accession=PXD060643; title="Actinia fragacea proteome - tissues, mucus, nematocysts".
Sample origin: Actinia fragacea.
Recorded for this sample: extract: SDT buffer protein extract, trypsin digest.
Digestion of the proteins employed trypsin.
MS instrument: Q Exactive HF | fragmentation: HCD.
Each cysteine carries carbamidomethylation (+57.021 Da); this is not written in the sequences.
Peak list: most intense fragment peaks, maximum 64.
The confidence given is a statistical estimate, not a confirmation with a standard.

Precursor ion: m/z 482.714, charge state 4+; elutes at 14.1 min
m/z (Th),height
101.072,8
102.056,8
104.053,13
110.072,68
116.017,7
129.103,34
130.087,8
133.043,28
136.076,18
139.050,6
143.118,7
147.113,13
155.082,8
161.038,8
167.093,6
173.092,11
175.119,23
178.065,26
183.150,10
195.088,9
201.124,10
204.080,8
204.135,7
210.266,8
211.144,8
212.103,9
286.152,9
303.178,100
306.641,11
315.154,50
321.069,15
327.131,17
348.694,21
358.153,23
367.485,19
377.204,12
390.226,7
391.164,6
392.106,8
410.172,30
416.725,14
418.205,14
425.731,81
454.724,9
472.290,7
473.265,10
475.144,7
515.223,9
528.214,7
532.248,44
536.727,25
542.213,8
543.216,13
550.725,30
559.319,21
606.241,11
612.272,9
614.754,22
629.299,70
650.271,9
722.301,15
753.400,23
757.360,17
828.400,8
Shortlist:
- CCATLHYGHAGAPNDQR (99%)
PTMs: only the fixed ones
Chemical formula: C78H118N28O26S2
Intensity explained: 62%
Protein: Xaa-Pro dipeptidase (LOC116293104, A0A6P8HKP6)
Residues: 249-265
Precursor neutral mass: 1926.827 Da
Order not shown by the fragments: T4-L5, H6-H9
Peak identities: y1 at 175.119 | y2 at 303.178 | y3 at 418.205 | y4 at 532.248 | y5 at 629.299 | y5^2 at 315.154 | y7 at 757.360 | y8 at 828.400 | b2 at 321.069 | b3 at 392.106 | b5 at 606.241 | b9^2 at 550.725 | b9^3 at 367.485 | b10^3 at 391.164 | b11^2 at 614.754 | b11^3 at 410.172 | b12^2 at 650.271 | y2-17 at 286.152 | y4-17 at 515.223 | y5-17 at 612.272 | y5-17^2 at 306.641 | b4-18 at 475.144 | a1 at 133.043 | internal-AT-18 at 155.082 | internal-GH-28 at 167.093 | internal-AT at 173.092 | internal-GH at 195.088 | internal-PN at 212.103 | internal-PND at 327.131 | internal-HYG at 358.153 | immonium Q at 101.072 | immonium H at 110.072 | immonium Y at 136.076